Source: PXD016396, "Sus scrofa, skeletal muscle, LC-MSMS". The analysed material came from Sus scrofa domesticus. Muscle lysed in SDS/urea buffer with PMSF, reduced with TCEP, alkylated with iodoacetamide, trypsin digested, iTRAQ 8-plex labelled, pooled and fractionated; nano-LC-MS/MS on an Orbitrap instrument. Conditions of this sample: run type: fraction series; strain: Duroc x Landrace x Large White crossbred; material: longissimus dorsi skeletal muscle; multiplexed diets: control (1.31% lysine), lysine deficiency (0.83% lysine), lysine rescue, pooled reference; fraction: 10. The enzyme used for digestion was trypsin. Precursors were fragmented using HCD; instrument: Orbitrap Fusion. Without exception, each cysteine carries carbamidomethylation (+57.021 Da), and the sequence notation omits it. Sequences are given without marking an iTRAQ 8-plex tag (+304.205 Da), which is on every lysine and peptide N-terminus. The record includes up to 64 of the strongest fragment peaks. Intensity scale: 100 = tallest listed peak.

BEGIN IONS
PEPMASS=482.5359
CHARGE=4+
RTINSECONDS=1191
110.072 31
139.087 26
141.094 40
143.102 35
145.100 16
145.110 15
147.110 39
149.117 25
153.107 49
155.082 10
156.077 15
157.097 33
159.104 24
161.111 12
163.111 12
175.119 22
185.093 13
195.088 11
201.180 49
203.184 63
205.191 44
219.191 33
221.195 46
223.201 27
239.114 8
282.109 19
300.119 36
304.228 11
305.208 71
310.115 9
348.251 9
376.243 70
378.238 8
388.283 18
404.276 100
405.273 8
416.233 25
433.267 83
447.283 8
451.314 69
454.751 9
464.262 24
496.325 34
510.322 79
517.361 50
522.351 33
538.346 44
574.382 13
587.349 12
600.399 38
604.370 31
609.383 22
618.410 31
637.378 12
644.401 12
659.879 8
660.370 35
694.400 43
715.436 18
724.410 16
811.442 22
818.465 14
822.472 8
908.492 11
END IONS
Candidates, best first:
* AGPGKPSDASK, probability 0.99
Calculated monoisotopic mass: 1926.1303 Da
Mass error: -8.2 ppm
Intensity explained: 32%
Cleavages seen: 8 of 10
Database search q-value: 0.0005
Order not shown by the fragments: P3-K5
Peak assignments: 433.27 b2; 510.32 b5++; 305.21 tag ion; 376.24 b1; 451.31 y1; 538.35 y2; 300.12 PSD internal; 811.44 y5; 609.38 y3; 282.11 PSD-H2O internal; 724.41 y4; 644.40 GPGK internal; 908.49 y6; 454.75 y6++; 348.25 a1; 405.27 a2; 659.88 b8++